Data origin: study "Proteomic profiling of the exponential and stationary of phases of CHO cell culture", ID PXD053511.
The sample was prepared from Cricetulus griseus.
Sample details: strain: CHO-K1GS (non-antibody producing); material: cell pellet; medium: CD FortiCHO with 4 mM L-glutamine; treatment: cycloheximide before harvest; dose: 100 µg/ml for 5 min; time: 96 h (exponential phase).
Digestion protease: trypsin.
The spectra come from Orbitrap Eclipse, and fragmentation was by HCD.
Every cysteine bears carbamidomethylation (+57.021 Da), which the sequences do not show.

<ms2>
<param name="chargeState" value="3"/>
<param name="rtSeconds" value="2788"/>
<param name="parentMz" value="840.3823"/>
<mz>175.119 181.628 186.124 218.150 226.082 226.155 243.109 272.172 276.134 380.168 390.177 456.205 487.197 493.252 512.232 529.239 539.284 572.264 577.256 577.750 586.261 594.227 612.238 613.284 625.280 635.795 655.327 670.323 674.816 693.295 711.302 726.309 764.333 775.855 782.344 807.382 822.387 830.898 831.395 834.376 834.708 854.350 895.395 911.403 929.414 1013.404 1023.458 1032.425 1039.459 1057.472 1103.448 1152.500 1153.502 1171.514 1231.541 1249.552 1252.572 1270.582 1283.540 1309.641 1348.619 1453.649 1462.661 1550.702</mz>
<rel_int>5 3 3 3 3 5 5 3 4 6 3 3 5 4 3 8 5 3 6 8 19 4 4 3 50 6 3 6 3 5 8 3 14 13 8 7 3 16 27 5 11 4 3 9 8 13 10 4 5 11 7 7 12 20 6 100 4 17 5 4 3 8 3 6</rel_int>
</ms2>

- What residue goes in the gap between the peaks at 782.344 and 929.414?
  The gap comes to 147.070. The residue that fits is phenylalanine (F), residue mass 147.068.

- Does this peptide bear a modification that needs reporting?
  No, there is none to report.

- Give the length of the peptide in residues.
  24 residues.

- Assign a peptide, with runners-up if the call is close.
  {"EGGSGSHVAFQNVPESEHMSSFAK": "99%"}

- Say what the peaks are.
  - 1249.552: y_11
- 625.280: y_11 2+
- 1171.514: b_12
- 586.261: b_12 2+
- 1270.582: b_13
- 764.333: b_9-H2O
- 1153.502: b_12-H2O
- 1057.472: b_11
- 834.708: precursor-NH3 3+
- 1023.458: y_9
- 911.403: b_10-H2O
- 929.414: b_10
- 577.750: b_12-NH3 2+
- 782.344: b_9
- 711.302: b_8
- 529.239: b_11 2+
- 1152.500: y_10
- 807.382: y_7
- 670.323: y_6
- 635.795: b_13 2+
- 577.256: b_12-H2O 2+
- 1231.541: y_11-H2O
- 539.284: y_5
- 693.295: b_8-H2O
- 1039.459: b_11-H2O
- 834.376: precursor-H2O 3+
- 243.109: QN internal
- 1252.572: b_13-H2O
- 612.238: b_7
- 276.134: FQ internal
- 594.227: b_7-H2O
- 218.150: y_2
- 390.177: FQN internal
- 512.232: y_9 2+
- 456.205: b_10-H2O 2+
- 1462.661: y_13
- 1348.619: y_12
- 674.816: y_12 2+
- 226.082: b_3-H2O